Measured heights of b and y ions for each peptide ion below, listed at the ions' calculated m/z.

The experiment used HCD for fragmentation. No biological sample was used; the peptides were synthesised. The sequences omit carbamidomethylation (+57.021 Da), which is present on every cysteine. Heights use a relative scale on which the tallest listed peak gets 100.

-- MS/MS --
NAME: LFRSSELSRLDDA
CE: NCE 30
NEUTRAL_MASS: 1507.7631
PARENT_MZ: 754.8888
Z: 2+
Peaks
205.082 [2.41] "y2"
261.160 [3.64] "b2"
417.261 [5.78] "b3"
504.293 [1.58] "b4"
538.796 [9.56] "b9++"
595.338 [2.49] "b10++"
624.813 [2.44] "y11++"
652.852 [58.15] "b11++"
676.326 [3.08] "y6"
710.365 [100.00] "b12++"
720.367 [9.68] "b6"
789.410 [7.41] "y7"
833.452 [5.48] "b7"
920.484 [1.73] "b8"
1005.485 [2.71] "y9"
1092.517 [8.31] "y10"

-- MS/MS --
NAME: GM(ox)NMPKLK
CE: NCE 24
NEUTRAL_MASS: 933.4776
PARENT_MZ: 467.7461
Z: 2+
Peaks
147.113 [23.00] "y1"
205.064 [27.88] "b2"
260.197 [11.53] "y2"
319.107 [31.23] "b3"
365.718 [3.70] "y6++"
388.292 [4.04] "y3"
439.235 [14.87] "y7++"
450.148 [13.68] "b4"
485.345 [77.44] "y4"
616.385 [20.14] "y5"
675.295 [3.27] "b6"
730.428 [100.00] "y6"
788.379 [24.45] "b7"

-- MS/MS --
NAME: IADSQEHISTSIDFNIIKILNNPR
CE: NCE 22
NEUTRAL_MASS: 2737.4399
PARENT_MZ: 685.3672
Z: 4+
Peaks
175.119 [0.34] "y1"
185.128 [41.31] "b2"
272.172 [0.53] "y2"
300.155 [5.27] "b3"
387.187 [1.06] "b4"
391.177 [1.90] "b7++"
427.764 [0.82] "y7++"
447.719 [4.79] "b8++"
484.306 [1.02] "y8++"
486.281 [0.37] "y12+++"
491.235 [2.97] "b9++"
500.258 [1.36] "y4"
515.246 [0.88] "b5"
523.975 [0.56] "y13+++"
540.848 [0.53] "y9++"
541.759 [1.20] "b10++"
552.986 [0.56] "y14+++"
585.275 [1.63] "b11++"
586.668 [0.74] "y15+++"
597.870 [1.05] "y10++"
613.342 [1.26] "y5"
641.817 [1.19] "b12++"
653.374 [0.83] "y17+++"
671.404 [4.62] "y11++"
699.060 [1.43] "y18+++"
699.331 [1.42] "b13++"
709.376 [0.50] "b19+++"
726.426 [1.91] "y6"
728.917 [7.34] "y12++"
742.074 [2.98] "y19+++"
781.348 [2.20] "b7"
784.760 [2.09] "y20+++"
785.085 [3.51] "b21+++"
785.459 [4.53] "y13++"
813.771 [10.21] "y21+++"
828.975 [4.71] "y14++"
829.886 [0.81] "b15++"
852.114 [100.00] "y22+++"
854.521 [0.72] "y7"
875.793 [57.03] "y23+++"
879.499 [3.49] "y15++"
886.429 [0.81] "b16++"
923.015 [6.09] "y16++"
979.557 [1.55] "y17++"

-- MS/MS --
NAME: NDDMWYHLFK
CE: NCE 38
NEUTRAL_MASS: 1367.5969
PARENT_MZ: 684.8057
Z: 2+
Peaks
147.113 [47.63] "y1"
230.077 [100.00] "b2"
294.181 [54.44] "y2"
345.104 [90.38] "b3"
407.265 [34.67] "y3"
476.145 [6.49] "b4"
512.757 [4.19] "y7++"
544.324 [52.83] "y4"
662.224 [6.30] "b5"
707.388 [39.11] "y5"
893.467 [38.62] "y6"
962.346 [5.55] "b7"
1024.507 [11.51] "y7"
1139.534 [15.00] "y8"

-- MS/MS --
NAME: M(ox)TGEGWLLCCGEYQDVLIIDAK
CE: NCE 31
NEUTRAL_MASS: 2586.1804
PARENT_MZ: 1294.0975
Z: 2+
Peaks
147.113 [14.76] "y1"
218.150 [47.44] "y2"
249.090 [24.17] "b2"
333.177 [82.52] "y3"
446.261 [100.00] "y4"
559.345 [53.32] "y5"
672.429 [56.05] "y6"
771.497 [19.64] "y7"
791.339 [20.14] "b7"
904.423 [18.70] "b8"
1363.710 [51.61] "y12"
1523.741 [23.50] "y13"
1683.772 [25.39] "y14"
1796.856 [19.23] "y15"

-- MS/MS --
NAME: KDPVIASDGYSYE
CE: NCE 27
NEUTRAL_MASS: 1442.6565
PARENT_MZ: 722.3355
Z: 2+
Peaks
148.060 [49.24] "y1"
244.129 [23.39] "b2"
311.124 [100.00] "y2"
341.182 [1.63] "b3"
398.156 [23.01] "y3"
440.250 [33.79] "b4"
442.230 [2.18] "b9++"
523.761 [1.76] "b10++"
553.334 [66.31] "b5"
561.219 [3.45] "y4"
567.277 [8.67] "b11++"
618.241 [3.03] "y5"
624.372 [28.22] "b6"
648.809 [3.58] "b12++"
711.404 [9.88] "b7"
733.268 [4.71] "y6"
820.300 [8.75] "y7"
826.430 [11.69] "b8"
883.452 [15.69] "b9"
891.337 [18.77] "y8"
1004.421 [9.17] "y9"
1046.515 [41.06] "b10"
1133.547 [63.04] "b11"
1200.542 [3.80] "y11"
1296.611 [9.97] "b12"

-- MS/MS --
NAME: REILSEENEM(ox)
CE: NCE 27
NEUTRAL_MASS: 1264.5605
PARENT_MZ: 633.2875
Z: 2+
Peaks
166.053 [99.37] "y1"
286.151 [6.86] "b2"
295.096 [16.21] "y2"
399.235 [25.44] "b3"
409.139 [14.60] "y3"
429.222 [1.85] "b7++"
486.243 [2.31] "b8++"
512.319 [77.93] "b4"
538.181 [4.50] "y4"
550.765 [16.71] "b9++"
599.351 [30.49] "b5"
667.224 [3.49] "y5"
728.394 [47.36] "b6"
754.256 [8.93] "y6"
857.436 [60.64] "b7"
867.340 [5.83] "y7"
971.479 [62.35] "b8"
980.424 [1.32] "y8"
1100.522 [100.00] "b9"